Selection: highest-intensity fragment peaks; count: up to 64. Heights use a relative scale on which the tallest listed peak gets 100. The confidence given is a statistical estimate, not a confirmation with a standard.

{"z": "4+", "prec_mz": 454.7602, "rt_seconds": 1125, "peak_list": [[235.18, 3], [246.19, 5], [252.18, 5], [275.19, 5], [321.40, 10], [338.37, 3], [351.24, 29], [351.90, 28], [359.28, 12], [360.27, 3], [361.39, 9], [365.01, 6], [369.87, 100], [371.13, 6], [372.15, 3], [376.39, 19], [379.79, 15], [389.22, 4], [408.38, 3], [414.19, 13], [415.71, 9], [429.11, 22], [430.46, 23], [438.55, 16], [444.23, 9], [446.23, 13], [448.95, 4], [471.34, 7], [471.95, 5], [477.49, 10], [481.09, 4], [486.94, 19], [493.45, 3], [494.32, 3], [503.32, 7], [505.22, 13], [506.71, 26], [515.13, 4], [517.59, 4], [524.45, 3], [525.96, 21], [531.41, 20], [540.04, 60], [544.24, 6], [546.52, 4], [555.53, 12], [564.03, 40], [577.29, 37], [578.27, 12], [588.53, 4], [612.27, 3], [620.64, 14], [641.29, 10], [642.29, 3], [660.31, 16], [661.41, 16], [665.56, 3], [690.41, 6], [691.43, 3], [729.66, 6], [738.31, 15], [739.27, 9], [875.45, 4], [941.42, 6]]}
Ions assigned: 369.87 y7++, 540.04 b7++, 564.03 y10++, 577.29 b3, 506.71 y9++, 376.39 y10+++, 738.31 y7, 620.64 y11++, 414.19 y11+++, 578.27 b3 M+1, 359.28 y3, 321.40 y6++, 641.29 y6, 739.27 y7 M+1, 941.42 b6, 544.24 y5, 690.41 b4, 246.19 y2, 588.53 b8++, 875.45 y8, 665.56 b10++, 360.27 y3 M+1, 691.43 b4 M+1, 642.29 y6 M+1
Best match: [+229.1629]-SLFINHHPPGQIAR, 99%
Chemical formula: C80[13C]4H131N24[15N]O20
Mass error: +0.6 ppm
Cleavages seen: 10 of 13
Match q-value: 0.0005
Residues whose order the peaks leave open: S1-F3, A13-R14

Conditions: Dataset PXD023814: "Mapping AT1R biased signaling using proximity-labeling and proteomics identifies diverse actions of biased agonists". Sampled organism(s): Homo sapiens. Conditions of this sample: material: cells (streptavidin-enriched proximity-labeled proteins); genotype: doxycycline-inducible AT1R-APEX overexpression; extract: biotin-streptavidin enrichment; method: TMT multiplexed labeling, Orbitrap. Digestion protease: trypsin. Fragmented by CID. MS2 resolution: low (0.5 m/z tolerance).